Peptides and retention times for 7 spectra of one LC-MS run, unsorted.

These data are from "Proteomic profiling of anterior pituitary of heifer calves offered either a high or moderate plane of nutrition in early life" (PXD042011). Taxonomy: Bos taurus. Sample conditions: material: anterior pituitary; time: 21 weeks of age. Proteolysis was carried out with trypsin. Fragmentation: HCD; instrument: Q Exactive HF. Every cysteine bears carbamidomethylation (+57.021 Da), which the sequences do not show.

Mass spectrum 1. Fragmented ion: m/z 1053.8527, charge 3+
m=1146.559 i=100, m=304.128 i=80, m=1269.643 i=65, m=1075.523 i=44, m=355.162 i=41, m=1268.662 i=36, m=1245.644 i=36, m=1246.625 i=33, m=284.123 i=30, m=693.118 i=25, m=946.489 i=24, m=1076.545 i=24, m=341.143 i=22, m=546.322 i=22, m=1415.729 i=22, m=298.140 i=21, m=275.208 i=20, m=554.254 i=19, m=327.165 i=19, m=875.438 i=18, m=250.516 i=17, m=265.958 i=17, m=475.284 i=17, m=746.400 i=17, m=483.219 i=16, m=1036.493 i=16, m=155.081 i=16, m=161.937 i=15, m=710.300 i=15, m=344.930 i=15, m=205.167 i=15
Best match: GPEAQAESAAARAELEYGLVAEAEAEAAEKK, 99%
Ions assigned:
m=1146.559 i=100 = y11, m=304.128 i=80 = ?, m=1269.643 i=65 = ?, m=1075.523 i=44 = y10, m=355.162 i=41 = b4, m=1268.662 i=36 = ?, m=1245.644 i=36 = ?, m=1246.625 i=33 = ?, m=284.123 i=30 = b3, m=693.118 i=25 = ?, m=946.489 i=24 = y9, m=1076.545 i=24 = ?, m=341.143 i=22 = ?, m=546.322 i=22 = y5, m=1415.729 i=22 = y14, m=298.140 i=21 = internal-PEA, m=275.208 i=20 = y2, m=554.254 i=19 = b6, m=327.165 i=19 = a4, m=875.438 i=18 = y8, m=250.516 i=17 = ?, m=265.958 i=17 = ?, m=475.284 i=17 = y4, m=746.400 i=17 = y7, m=483.219 i=16 = b5, m=1036.493 i=16 = ?, m=155.081 i=16 = b2, m=161.937 i=15 = ?, m=710.300 i=15 = ?, m=344.930 i=15 = ?, m=205.167 i=15 = ?
Elution time: 78.8 minutes

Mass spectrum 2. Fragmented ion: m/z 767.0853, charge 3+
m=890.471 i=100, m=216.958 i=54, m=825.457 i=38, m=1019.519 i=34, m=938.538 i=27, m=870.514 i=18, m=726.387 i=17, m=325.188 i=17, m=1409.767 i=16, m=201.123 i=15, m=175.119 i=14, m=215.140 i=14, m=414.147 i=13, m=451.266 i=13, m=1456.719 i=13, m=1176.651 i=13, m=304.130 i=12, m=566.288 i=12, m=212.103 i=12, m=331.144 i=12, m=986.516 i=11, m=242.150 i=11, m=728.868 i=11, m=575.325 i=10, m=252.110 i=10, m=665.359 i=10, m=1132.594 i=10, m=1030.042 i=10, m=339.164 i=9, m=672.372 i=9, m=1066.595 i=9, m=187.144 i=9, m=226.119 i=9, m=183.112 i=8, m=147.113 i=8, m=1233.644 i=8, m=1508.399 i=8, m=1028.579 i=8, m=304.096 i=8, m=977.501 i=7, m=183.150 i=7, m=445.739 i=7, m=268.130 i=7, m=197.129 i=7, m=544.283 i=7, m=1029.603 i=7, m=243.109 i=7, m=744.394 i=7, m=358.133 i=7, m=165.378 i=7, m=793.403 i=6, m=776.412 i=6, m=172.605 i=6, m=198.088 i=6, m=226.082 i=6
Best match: LRAQQEVLQTLEPQVDYLR, 99%
Ions assigned:
m=890.471 i=100 = y7, m=216.958 i=54 = ?, m=825.457 i=38 = b7, m=1019.519 i=34 = y8, m=938.538 i=27 = b8, m=870.514 i=18 = ?, m=726.387 i=17 = b6, m=325.188 i=17 = internal-PQV, m=1409.767 i=16 = b12, m=201.123 i=15 = ?, m=175.119 i=14 = y1, m=215.140 i=14 = internal-TL, m=414.147 i=13 = ?, m=451.266 i=13 = y3, m=1456.719 i=13 = ?, m=1176.651 i=13 = ?, m=304.130 i=12 = ?, m=566.288 i=12 = y4, m=212.103 i=12 = ?, m=331.144 i=12 = ?, m=986.516 i=11 = ?, m=242.150 i=11 = internal-LQ, m=728.868 i=11 = ?, m=575.325 i=10 = b10-H2O++, m=252.110 i=10 = ?, m=665.359 i=10 = y5, m=1132.594 i=10 = y9, m=1030.042 i=10 = ?, m=339.164 i=9 = ?, m=672.372 i=9 = ?, m=1066.595 i=9 = b9, m=187.144 i=9 = internal-TL-CO, m=226.119 i=9 = internal-PQ, m=183.112 i=8 = ?, m=147.113 i=8 = ?, m=1233.644 i=8 = y10, m=1508.399 i=8 = ?, m=1028.579 i=8 = ?, m=304.096 i=8 = ?, m=977.501 i=7 = ?, m=183.150 i=7 = ?, m=445.739 i=7 = y7++, m=268.130 i=7 = ?, m=197.129 i=7 = internal-TL-H2O, m=544.283 i=7 = ?, m=1029.603 i=7 = ?, m=243.109 i=7 = ?, m=744.394 i=7 = ?, m=358.133 i=7 = ?, m=165.378 i=7 = ?, m=793.403 i=6 = ?, m=776.412 i=6 = ?, m=172.605 i=6 = ?, m=198.088 i=6 = ?, m=226.082 i=6 = ?
Elution time: 71.9 minutes

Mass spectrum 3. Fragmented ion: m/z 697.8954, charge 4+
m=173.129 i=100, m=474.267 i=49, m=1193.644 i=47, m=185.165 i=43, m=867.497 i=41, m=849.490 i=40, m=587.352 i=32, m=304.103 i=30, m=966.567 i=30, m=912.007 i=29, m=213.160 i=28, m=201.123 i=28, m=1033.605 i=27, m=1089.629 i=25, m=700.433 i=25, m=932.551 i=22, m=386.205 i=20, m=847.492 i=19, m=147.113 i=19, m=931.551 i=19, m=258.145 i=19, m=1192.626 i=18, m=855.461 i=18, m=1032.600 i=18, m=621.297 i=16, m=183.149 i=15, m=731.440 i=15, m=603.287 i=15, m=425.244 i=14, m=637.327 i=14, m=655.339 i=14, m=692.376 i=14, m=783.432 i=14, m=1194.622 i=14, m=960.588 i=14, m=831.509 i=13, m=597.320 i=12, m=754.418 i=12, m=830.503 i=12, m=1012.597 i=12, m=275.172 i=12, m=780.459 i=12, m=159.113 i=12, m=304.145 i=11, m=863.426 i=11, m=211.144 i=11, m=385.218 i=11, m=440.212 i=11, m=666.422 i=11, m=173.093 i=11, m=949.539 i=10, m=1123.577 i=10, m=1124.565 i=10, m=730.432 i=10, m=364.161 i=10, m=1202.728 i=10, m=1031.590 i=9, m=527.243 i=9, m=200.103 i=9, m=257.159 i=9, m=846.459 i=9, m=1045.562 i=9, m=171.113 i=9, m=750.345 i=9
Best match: VLKPDLNSVLGSPEHLELFLLAQQK, 99%
Ions assigned:
m=173.129 i=100 = ?, m=474.267 i=49 = y4, m=1193.644 i=47 = ?, m=185.165 i=43 = a2, m=867.497 i=41 = b8, m=849.490 i=40 = b8-H2O, m=587.352 i=32 = y5, m=304.103 i=30 = ?, m=966.567 i=30 = b9, m=912.007 i=29 = y16++, m=213.160 i=28 = b2, m=201.123 i=28 = ?, m=1033.605 i=27 = ?, m=1089.629 i=25 = y9, m=700.433 i=25 = y6, m=932.551 i=22 = ?, m=386.205 i=20 = y3-NH3, m=847.492 i=19 = y7, m=147.113 i=19 = y1, m=931.551 i=19 = ?, m=258.145 i=19 = y2-NH3, m=1192.626 i=18 = ?, m=855.461 i=18 = y15++, m=1032.600 i=18 = ?, m=621.297 i=16 = ?, m=183.149 i=15 = ?, m=731.440 i=15 = ?, m=603.287 i=15 = ?, m=425.244 i=14 = b8-H2O++, m=637.327 i=14 = ?, m=655.339 i=14 = ?, m=692.376 i=14 = ?, m=783.432 i=14 = y13++, m=1194.622 i=14 = ?, m=960.588 i=14 = y8, m=831.509 i=13 = ?, m=597.320 i=12 = ?, m=754.418 i=12 = ?, m=830.503 i=12 = ?, m=1012.597 i=12 = ?, m=275.172 i=12 = y2, m=780.459 i=12 = b7, m=159.113 i=12 = ?, m=304.145 i=11 = ?, m=863.426 i=11 = ?, m=211.144 i=11 = b4-NH3++, m=385.218 i=11 = y3-H2O, m=440.212 i=11 = internal-PDLN, m=666.422 i=11 = b6, m=173.093 i=11 = ?, m=949.539 i=10 = b9-NH3, m=1123.577 i=10 = ?, m=1124.565 i=10 = ?, m=730.432 i=10 = ?, m=364.161 i=10 = internal-PEH, m=1202.728 i=10 = y10, m=1031.590 i=9 = ?, m=527.243 i=9 = internal-PDLNS, m=200.103 i=9 = internal-AQ, m=257.159 i=9 = y2-H2O, m=846.459 i=9 = y15-H2O++, m=1045.562 i=9 = ?, m=171.113 i=9 = internal-LG, m=750.345 i=9 = ?
Elution time: 97.5 minutes

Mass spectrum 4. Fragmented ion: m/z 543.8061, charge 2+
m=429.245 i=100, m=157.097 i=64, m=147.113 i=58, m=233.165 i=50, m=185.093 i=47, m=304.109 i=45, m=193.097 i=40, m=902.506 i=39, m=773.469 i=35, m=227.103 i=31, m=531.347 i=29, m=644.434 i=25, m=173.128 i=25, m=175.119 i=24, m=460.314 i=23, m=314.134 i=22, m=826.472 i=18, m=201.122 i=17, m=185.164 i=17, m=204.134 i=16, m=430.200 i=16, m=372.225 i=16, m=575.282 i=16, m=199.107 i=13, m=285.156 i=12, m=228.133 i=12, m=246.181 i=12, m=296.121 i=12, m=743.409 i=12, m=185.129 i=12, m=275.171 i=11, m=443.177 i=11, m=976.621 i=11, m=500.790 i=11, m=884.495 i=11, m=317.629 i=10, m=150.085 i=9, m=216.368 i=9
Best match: SPEELATLVK, 99%
Ions assigned:
m=429.245 i=100 = ?, m=157.097 i=64 = a2, m=147.113 i=58 = y1, m=233.165 i=50 = ?, m=185.093 i=47 = b2, m=304.109 i=45 = ?, m=193.097 i=40 = ?, m=902.506 i=39 = y8, m=773.469 i=35 = y7, m=227.103 i=31 = internal-PE, m=531.347 i=29 = y5, m=644.434 i=25 = y6, m=173.128 i=25 = ?, m=175.119 i=24 = ?, m=460.314 i=23 = y4, m=314.134 i=22 = b3, m=826.472 i=18 = ?, m=201.122 i=17 = ?, m=185.164 i=17 = ?, m=204.134 i=16 = ?, m=430.200 i=16 = ?, m=372.225 i=16 = ?, m=575.282 i=16 = ?, m=199.107 i=13 = internal-PE-CO, m=285.156 i=12 = ?, m=228.133 i=12 = ?, m=246.181 i=12 = y2, m=296.121 i=12 = b3-H2O, m=743.409 i=12 = ?, m=185.129 i=12 = internal-LA, m=275.171 i=11 = ?, m=443.177 i=11 = b4, m=976.621 i=11 = ?, m=500.790 i=11 = ?, m=884.495 i=11 = ?, m=317.629 i=10 = ?, m=150.085 i=9 = ?, m=216.368 i=9 = ?
Elution time: 49.8 minutes

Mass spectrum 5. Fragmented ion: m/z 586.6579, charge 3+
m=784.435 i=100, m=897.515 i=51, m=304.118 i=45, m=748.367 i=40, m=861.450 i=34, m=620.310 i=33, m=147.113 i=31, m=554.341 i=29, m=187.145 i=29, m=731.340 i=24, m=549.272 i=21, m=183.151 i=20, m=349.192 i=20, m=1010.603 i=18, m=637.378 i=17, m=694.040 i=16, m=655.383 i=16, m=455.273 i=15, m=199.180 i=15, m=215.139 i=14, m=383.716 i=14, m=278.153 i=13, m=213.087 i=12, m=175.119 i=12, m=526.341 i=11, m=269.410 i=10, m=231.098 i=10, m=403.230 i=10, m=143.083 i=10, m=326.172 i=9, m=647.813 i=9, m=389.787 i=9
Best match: RVAGAVTELIQAAEAMK, 99%
Ions assigned:
m=784.435 i=100 = b8, m=897.515 i=51 = b9, m=304.118 i=45 = ?, m=748.367 i=40 = y7, m=861.450 i=34 = y8, m=620.310 i=33 = y6, m=147.113 i=31 = y1, m=554.341 i=29 = b6, m=187.145 i=29 = ?, m=731.340 i=24 = y7-NH3, m=549.272 i=21 = y5, m=183.151 i=20 = ?, m=349.192 i=20 = y3, m=1010.603 i=18 = b10, m=637.378 i=17 = b7-H2O, m=694.040 i=16 = ?, m=655.383 i=16 = b7, m=455.273 i=15 = b5, m=199.180 i=15 = ?, m=215.139 i=14 = ?, m=383.716 i=14 = b8-H2O++, m=278.153 i=13 = y2, m=213.087 i=12 = internal-TE-H2O, m=175.119 i=12 = ?, m=526.341 i=11 = ?, m=269.410 i=10 = ?, m=231.098 i=10 = internal-TE, m=403.230 i=10 = ?, m=143.083 i=10 = internal-AA, m=326.172 i=9 = ?, m=647.813 i=9 = ?, m=389.787 i=9 = ?
Elution time: 87.4 minutes

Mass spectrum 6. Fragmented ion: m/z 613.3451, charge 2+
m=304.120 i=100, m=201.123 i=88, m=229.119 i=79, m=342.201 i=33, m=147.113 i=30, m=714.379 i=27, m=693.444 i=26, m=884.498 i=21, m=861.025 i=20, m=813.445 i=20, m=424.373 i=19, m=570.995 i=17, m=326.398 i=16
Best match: DLLAVVFYGTK, 99%
Ions assigned:
m=304.120 i=100 = ?, m=201.123 i=88 = a2, m=229.119 i=79 = b2, m=342.201 i=33 = b3, m=147.113 i=30 = y1, m=714.379 i=27 = y6, m=693.444 i=26 = ?, m=884.498 i=21 = y8, m=861.025 i=20 = ?, m=813.445 i=20 = y7, m=424.373 i=19 = ?, m=570.995 i=17 = ?, m=326.398 i=16 = ?
Elution time: 96.5 minutes

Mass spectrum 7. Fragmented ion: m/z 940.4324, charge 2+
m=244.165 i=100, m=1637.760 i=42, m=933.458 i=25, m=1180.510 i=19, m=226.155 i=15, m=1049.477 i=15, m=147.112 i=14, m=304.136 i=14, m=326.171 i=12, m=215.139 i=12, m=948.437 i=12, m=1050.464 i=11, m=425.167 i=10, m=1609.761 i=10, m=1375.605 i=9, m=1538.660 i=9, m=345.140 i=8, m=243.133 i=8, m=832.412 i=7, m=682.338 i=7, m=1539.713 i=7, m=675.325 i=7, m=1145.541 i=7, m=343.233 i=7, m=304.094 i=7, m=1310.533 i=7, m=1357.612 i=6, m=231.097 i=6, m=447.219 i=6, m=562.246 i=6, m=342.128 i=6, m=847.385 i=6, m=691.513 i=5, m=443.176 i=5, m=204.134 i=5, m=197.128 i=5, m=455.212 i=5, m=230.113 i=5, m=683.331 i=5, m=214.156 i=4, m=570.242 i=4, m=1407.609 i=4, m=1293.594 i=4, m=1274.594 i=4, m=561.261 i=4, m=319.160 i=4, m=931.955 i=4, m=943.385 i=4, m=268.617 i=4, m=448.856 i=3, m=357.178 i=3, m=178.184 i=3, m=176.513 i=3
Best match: EITENLMTTGDLDQDGK, 99%
Ions assigned:
m=244.165 i=100 = ?, m=1637.760 i=42 = ?, m=933.458 i=25 = ?, m=1180.510 i=19 = y11, m=226.155 i=15 = ?, m=1049.477 i=15 = y10, m=147.112 i=14 = y1, m=304.136 i=14 = ?, m=326.171 i=12 = b3-H2O, m=215.139 i=12 = a2, m=948.437 i=12 = y9, m=1050.464 i=11 = ?, m=425.167 i=10 = ?, m=1609.761 i=10 = ?, m=1375.605 i=9 = ?, m=1538.660 i=9 = ?, m=345.140 i=8 = internal-TEN, m=243.133 i=8 = b2, m=832.412 i=7 = ?, m=682.338 i=7 = b6-H2O, m=1539.713 i=7 = ?, m=675.325 i=7 = y6, m=1145.541 i=7 = ?, m=343.233 i=7 = ?, m=304.094 i=7 = ?, m=1310.533 i=7 = ?, m=1357.612 i=6 = ?, m=231.097 i=6 = ?, m=447.219 i=6 = y4, m=562.246 i=6 = y5, m=342.128 i=6 = ?, m=847.385 i=6 = y8, m=691.513 i=5 = ?, m=443.176 i=5 = ?, m=204.134 i=5 = y2, m=197.128 i=5 = ?, m=455.212 i=5 = b4-H2O, m=230.113 i=5 = ?, m=683.331 i=5 = b6-NH3, m=214.156 i=4 = ?, m=570.242 i=4 = b5-NH3, m=1407.609 i=4 = ?, m=1293.594 i=4 = y12, m=1274.594 i=4 = ?, m=561.261 i=4 = ?, m=319.160 i=4 = y3, m=931.955 i=4 = ?, m=943.385 i=4 = ?, m=268.617 i=4 = ?, m=448.856 i=3 = ?, m=357.178 i=3 = internal-ENL, m=178.184 i=3 = ?, m=176.513 i=3 = ?
Elution time: 52.3 minutes